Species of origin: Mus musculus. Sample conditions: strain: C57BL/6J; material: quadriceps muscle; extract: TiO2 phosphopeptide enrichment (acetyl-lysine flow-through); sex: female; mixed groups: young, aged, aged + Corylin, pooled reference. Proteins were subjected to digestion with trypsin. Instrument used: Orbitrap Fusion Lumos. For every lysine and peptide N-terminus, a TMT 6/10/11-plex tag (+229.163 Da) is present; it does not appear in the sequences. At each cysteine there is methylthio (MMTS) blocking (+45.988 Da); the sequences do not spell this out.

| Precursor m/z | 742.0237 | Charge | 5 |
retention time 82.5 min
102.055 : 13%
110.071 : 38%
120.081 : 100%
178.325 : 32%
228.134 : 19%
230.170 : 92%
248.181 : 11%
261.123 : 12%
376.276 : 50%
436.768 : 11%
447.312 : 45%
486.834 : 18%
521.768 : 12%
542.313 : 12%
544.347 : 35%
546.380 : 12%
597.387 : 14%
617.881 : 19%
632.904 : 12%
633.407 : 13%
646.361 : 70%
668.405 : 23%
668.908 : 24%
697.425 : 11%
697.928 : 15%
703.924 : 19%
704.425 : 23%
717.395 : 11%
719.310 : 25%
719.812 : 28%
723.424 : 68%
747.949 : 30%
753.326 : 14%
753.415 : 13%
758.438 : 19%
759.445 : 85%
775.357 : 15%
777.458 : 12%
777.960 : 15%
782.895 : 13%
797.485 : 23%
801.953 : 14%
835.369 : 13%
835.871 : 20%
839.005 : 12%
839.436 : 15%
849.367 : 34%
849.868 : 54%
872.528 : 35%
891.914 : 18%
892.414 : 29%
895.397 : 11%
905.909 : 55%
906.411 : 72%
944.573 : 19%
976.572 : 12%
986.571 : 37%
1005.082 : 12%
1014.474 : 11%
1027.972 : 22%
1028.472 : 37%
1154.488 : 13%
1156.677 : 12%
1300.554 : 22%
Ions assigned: y1 +K (376.276); y4 +PYS (723.424); y6^2 +LK (597.387); y7^2 +A (632.904); y8^2 +E (697.425); y9^2 +T (747.949); y10^2 +V (797.485); b4 (646.361); b5 +I (759.445); b6 +I (872.528); b7 +N (986.571); b9 +IG (1156.677); GIG internal (228.134); imm. E (102.055); intact tag (230.170); y7^2 iso1 (633.407); y8^2 iso1 (697.928)
Putative peptide: SITDIINIGIGGSDLGPLM[Oxidation]VTEALKPYSK
Probability: 90%
Elemental formula: C158[13C]12H284N35[15N]3O50S | Share of listed intensity explained: 35% | Cleavages seen: 12 of 28 | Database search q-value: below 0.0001